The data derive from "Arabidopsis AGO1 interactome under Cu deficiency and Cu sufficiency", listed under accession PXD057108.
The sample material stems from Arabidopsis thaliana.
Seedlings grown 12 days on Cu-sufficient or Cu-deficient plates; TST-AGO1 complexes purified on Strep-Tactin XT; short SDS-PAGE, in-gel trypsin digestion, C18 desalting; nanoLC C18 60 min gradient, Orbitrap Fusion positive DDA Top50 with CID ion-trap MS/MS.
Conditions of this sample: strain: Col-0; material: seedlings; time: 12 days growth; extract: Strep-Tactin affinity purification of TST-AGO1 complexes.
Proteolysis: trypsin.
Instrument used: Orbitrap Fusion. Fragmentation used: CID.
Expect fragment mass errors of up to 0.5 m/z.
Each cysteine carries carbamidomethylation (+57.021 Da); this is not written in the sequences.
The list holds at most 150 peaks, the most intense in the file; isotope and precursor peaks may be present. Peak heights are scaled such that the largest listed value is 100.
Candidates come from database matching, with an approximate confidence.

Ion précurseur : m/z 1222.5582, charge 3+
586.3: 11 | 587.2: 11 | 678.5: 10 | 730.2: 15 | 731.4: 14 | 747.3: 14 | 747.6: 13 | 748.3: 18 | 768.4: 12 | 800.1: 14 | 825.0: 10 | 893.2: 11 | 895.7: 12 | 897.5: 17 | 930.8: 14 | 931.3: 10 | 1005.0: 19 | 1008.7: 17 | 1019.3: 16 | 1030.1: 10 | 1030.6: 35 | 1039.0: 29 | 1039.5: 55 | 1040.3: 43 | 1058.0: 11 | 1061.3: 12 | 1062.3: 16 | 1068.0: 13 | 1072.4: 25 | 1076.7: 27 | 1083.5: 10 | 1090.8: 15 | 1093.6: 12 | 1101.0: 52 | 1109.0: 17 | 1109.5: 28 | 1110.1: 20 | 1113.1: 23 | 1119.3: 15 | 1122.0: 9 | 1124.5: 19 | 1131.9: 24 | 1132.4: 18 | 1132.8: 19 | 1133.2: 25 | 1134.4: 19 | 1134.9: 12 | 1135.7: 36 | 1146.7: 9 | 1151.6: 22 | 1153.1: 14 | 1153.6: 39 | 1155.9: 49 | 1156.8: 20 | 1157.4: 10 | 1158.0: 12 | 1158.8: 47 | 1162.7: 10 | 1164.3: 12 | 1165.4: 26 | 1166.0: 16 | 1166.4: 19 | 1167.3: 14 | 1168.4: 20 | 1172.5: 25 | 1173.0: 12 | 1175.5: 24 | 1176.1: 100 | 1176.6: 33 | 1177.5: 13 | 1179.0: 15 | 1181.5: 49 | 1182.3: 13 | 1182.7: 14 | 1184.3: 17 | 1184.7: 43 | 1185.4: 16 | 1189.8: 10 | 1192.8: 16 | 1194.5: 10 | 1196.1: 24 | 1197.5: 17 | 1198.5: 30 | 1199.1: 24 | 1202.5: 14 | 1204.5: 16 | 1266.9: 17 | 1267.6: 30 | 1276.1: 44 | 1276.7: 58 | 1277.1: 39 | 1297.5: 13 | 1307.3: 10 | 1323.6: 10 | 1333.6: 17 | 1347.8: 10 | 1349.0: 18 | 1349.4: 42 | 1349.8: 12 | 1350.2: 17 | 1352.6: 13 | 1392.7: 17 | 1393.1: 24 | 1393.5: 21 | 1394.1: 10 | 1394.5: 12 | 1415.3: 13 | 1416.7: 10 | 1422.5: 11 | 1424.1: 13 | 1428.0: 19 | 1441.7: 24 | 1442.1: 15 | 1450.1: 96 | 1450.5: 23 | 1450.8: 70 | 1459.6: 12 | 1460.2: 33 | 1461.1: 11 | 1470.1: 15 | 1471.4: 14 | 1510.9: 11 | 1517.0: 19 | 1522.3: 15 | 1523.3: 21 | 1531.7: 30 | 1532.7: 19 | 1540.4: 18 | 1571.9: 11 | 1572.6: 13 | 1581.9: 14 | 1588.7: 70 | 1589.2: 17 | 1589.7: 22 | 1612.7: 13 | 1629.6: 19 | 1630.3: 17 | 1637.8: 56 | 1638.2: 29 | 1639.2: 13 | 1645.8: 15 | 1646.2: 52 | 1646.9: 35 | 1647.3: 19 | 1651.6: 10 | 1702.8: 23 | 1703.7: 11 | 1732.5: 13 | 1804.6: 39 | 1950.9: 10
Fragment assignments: y6 (747.3); y12 (1333.6); y18++ (1039.5); y21++ (1176.1); y23++ (1276.1); y24++ (1349.4); y25++ (1393.1); y26++ (1450.1); y27++ (1531.7); y29++ (1646.2); b11 (1202.5); b17 (1804.6); b24++ (1323.6); b27++ (1460.2); b12-H2O (1297.5); b15 or y28++ (1588.7); y30++ or b31++ (1702.8)
Peptide call: SSSIDNYNSFSISSVSENREETPN(+0.98)GTDPFLKEN
Confidence in the match: 0.55
Other possibilities: SSSIDNYNSFSISSVSENREETPNGTDPFLKEN(+0.98) 0.20
Localization is not certain.